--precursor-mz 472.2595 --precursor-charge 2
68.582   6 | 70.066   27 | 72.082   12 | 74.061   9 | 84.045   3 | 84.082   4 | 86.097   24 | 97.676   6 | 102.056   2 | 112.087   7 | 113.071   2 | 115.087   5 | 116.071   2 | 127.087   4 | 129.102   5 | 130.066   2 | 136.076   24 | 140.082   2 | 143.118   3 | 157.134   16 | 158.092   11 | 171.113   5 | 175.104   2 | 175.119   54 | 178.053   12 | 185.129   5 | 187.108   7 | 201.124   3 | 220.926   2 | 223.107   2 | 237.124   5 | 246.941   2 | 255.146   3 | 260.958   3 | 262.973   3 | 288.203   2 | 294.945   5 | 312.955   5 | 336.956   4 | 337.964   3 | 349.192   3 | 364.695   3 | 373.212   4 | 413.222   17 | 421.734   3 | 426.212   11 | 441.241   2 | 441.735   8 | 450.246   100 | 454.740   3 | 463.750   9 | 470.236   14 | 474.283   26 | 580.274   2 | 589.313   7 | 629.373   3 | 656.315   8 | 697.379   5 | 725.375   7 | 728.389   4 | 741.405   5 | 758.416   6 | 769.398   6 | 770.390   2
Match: TPRDWLR 99%
Modifications: none; Formula: C42H66N14O11; Theoretical neutral mass: 942.5035 Da; Precursor mass error: +1.0 ppm; Bonds covered: 6 of 6; From protein: Uncharacterized protein (LtaPh_1504100, A0A640KC04); Organism: Leishmania tarentolae; Order not shown by the fragments: none
Fragment ions:
m/z 70.07: imm P
m/z 74.06: a1
m/z 86.10: imm L/I
m/z 112.09: imm R-NH3
m/z 158.09: y1-NH3
m/z 171.11: a2
m/z 175.12: y1
m/z 288.20: y2
m/z 364.70: y5-NH3++
m/z 373.21: y5++
m/z 413.22: y6-NH3++
m/z 421.73: y6++
m/z 463.75: precursor-NH3++
m/z 470.24: b4
m/z 474.28: y3
m/z 589.31: y4
m/z 656.32: b5
m/z 728.39: y5-NH3
m/z 741.41: a6
m/z 769.40: b6

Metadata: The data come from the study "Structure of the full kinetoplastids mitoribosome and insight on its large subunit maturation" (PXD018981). Organisms in this study: Leishmania tarentolae and Trypanosoma cruzi cruzi. Digestion enzyme: trypsin. Mass spectrometer: Q Exactive. Fragmentation method: HCD.